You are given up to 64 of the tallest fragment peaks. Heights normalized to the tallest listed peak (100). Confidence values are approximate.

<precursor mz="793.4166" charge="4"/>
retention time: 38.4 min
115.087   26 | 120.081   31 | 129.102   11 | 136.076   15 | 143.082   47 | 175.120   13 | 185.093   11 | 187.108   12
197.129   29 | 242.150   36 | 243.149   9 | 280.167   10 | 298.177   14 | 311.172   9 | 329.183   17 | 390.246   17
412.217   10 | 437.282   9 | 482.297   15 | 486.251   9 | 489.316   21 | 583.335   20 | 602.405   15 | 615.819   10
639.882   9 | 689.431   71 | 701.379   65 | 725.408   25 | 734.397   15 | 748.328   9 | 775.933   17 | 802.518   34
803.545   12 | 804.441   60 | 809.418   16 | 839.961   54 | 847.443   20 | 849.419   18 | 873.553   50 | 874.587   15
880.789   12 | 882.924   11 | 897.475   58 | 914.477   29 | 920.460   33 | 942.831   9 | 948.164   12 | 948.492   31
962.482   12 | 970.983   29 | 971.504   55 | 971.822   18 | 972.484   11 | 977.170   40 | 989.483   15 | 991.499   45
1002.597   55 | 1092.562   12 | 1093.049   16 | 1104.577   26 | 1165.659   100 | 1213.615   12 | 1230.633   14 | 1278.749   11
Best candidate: AAVSTTTINKNEFDAGTGNIYEAISIVSKR
Confidence: 0.99
Alternative assignments: none
Chemical formula: C137H224N38O48; Calculated monoisotopic mass: 3169.6255 Da; Intensity explained: 66%; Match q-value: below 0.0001; Protein: RNA polymerase Rpb6 (Celly_3292, F0RF92); Position in protein: 11-40
Interpreted peaks: 115.087 is a_2 | 120.081 is imm. F | 136.076 is imm. Y | 143.082 is b_2 | 175.120 is y_1 | 187.108 is internal VS | 242.150 is b_3 | 311.172 is b_4-H2O | 329.183 is b_4 | 390.246 is y_3 | 412.217 is b_5-H2O | 437.282 is y_8^2+ | 489.316 is y_4 | 583.335 is y_10^2+ | 602.405 is y_5 | 615.819 is b_12^2+ | 639.882 is y_11^2+ | 689.431 is y_6 | 725.408 is y_13^2+ | 775.933 is y_14^2+ | 802.518 is y_7 | 804.441 is y_15^2+ | 809.418 is y_22^3+ | 839.961 is y_16^2+ | 873.553 is y_8 | 880.789 is y_24^3+ | 897.475 is y_17^2+ | 914.477 is y_25^3+ | 948.164 is y_26^3+ | 948.492 is y_26^3+ isotope | 977.170 is y_27^3+ | 1002.597 is y_9 | 1092.562 is y_20^2+ | 1165.659 is y_10 | 1213.615 is y_22^2+ | 1230.633 is b_12 | 1278.749 is y_11
Likely also present: IAPSLLAADFGNLQR [z=2] - 482.297 is b_5 | 734.397 is y_6 | 849.419 is y_7 | 920.460 is y_8 | 991.499 is y_9 | 1104.577 is y_10

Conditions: The study's record names Cellulophaga lytica and Pseudosulfitobacter pseudonitzschiae. Cells harvested from RMAR agar plates, lysed in SDS/DTT buffer by sonication, digested using protein aggregation capture on microparticles; nano-LC (nLC1000) Orbitrap Exploris 480 data-dependent MS/MS, label-free quantification with MaxQuant. Recorded for this sample: material: cells from agar colonies; medium: RMAR agar (1.2% agar). Digestion protease: trypsin. The measurements used Orbitrap Exploris 480 as the mass spectrometer and HCD for fragmentation.